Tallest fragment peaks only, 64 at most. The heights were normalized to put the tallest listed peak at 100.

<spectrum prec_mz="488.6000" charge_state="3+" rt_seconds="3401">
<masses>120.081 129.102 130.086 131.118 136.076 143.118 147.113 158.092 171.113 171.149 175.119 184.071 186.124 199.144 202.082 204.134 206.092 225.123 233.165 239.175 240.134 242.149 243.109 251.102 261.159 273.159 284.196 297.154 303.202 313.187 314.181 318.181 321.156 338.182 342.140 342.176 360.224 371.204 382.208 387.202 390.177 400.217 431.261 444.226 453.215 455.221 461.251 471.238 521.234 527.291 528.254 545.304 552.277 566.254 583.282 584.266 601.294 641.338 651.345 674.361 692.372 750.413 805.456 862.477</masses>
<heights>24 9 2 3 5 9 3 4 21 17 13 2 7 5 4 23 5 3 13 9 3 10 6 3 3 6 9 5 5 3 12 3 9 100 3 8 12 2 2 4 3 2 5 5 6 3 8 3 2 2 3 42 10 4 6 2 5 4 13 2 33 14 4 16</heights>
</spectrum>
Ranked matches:
1. LQASNSIVVVDYR (high)
Calculated mass: 1462.7780 Da
Mass error: +0.1 ppm
Matched intensity: 35%
Source protein: Large ribosomal subunit protein uL10 (rplJ, A0A0B6ANX8)
Observed mass: 1462.778 Da
Peak assignments: 136.08 imm. Y; 158.09 y1-NH3; 175.12 y1; 225.12 b2-NH3; 242.15 b2; 313.19 b3; 321.16 y2-NH3; 338.18 y2; 382.21 b4-H2O; 400.22 b4; 552.28 y4; 583.28 b6-H2O; 584.27 b6-NH3; 601.29 b6; 651.35 y5; 750.41 y6

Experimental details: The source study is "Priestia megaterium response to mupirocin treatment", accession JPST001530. Sample from Priestia megaterium NBRC 15308 = ATCC 14581. The sample: strain: NBRC 15308 (ATCC 14581). Protease used: trypsin. The mass spectrometer used for acquisition was Q Exactive.